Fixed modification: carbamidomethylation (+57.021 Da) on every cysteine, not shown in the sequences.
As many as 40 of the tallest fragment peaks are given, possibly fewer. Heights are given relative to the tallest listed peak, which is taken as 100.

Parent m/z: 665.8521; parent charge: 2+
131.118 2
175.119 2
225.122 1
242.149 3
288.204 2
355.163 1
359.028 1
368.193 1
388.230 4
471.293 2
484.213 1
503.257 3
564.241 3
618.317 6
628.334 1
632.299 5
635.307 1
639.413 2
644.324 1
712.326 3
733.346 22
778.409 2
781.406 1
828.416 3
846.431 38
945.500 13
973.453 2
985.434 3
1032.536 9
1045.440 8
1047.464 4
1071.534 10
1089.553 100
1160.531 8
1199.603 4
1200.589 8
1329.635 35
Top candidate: LQGSVLTEDNVR
Chance of being right: 99%
Chemical formula: C55H95N17O21 | Theoretical neutral mass: 1329.6888 Da | Precursor mass error: +0.6 ppm | Explained intensity: 72% | From protein: Mce/MlaD domain-containing protein (CHLRE_16g694400v5, A0A2K3CSB1) | Position in protein: 268-279 | Precursor neutral mass: 1329.690 Da | Residues the ladder does not order: L1-Q2, N10-V11
Ion assignments:
131.118 2 unassigned
175.119 2 y1
225.122 1 b2-NH3
242.149 3 b2
288.204 2 unassigned
355.163 1 unassigned
359.028 1 unassigned
368.193 1 b4-H2O
388.230 4 y3
471.293 2 unassigned
484.213 1 unassigned
503.257 3 y4
564.241 3 unassigned
618.317 6 unassigned
628.334 1 unassigned
632.299 5 y5
635.307 1 unassigned
639.413 2 unassigned
644.324 1 unassigned
712.326 3 unassigned
733.346 22 y6
778.409 2 unassigned
781.406 1 unassigned
828.416 3 y7-H2O
846.431 38 y7
945.500 13 y8
973.453 2 unassigned
985.434 3 unassigned
1032.536 9 y9
1045.440 8 unassigned
1047.464 4 unassigned
1071.534 10 y10-H2O
1089.553 100 y10
1160.531 8 unassigned
1199.603 4 y11-H2O
1200.589 8 y11-NH3
1329.635 35 unassigned

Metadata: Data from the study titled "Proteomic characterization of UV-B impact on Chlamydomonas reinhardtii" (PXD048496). Sample source (organism): Chlamydomonas reinhardtii. Sample details: material: cells, membrane-enriched pellet; treatment: control (UV-B blocked); time: 16 h; medium: High Salt Medium. The digesting enzyme was trypsin. Mass spectrometer: Q Exactive HF.